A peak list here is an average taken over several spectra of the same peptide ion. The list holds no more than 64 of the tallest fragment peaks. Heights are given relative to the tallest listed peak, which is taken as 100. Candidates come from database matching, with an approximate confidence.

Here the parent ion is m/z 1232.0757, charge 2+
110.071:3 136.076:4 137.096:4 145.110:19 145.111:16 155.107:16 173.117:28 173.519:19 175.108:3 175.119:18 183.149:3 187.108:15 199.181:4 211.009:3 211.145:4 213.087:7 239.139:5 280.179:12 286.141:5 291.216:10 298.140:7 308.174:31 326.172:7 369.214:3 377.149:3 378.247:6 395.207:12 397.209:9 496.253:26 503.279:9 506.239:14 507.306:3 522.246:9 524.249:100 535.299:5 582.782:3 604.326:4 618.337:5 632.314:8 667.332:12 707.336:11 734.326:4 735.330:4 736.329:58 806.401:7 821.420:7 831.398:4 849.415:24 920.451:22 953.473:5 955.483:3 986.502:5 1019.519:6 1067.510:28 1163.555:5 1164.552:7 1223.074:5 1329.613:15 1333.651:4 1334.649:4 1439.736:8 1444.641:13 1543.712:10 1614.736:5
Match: [+144.1021]-YSEPDLAVDFDNFVC[+57.0215]C[+57.0215]LVR (99%)
Modifications: an iTRAQ 4-plex tag on the N-terminus, carbamidomethylation on C15 and carbamidomethylation on C16; Elemental formula: C106[13C]3H163N26[15N]O34S2; Theoretical neutral mass: 2462.1368 Da; Explained intensity: 66%; Bond coverage: 13 of 18
Peak labels: 175.12 y(1), 707.34 y(5), 806.40 y(6), 953.47 y(7), 1067.51 y(8), 1329.61 y(10), 1444.64 y(11), 1543.71 y(12), 1614.74 y(13), 308.17 b(1), 395.21 b(2), 524.25 b(3), 736.33 b(5), 849.42 b(6), 920.45 b(7), 1019.52 b(8), 506.24 b(3)-H2O, 831.40 b(6)-H2O, 280.18 a(1), 496.25 a(3), 821.42 a(6), 1223.07 prec-H2O 2+, 213.09 PD internal, 286.14 AVD internal, 326.17 PDL internal, 377.15 FDN internal, 397.21 PDLA internal, 136.08 immonium Y, 145.11 intact tag

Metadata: The sample under study is from Plasmodium falciparum. Fragmentation type: HCD.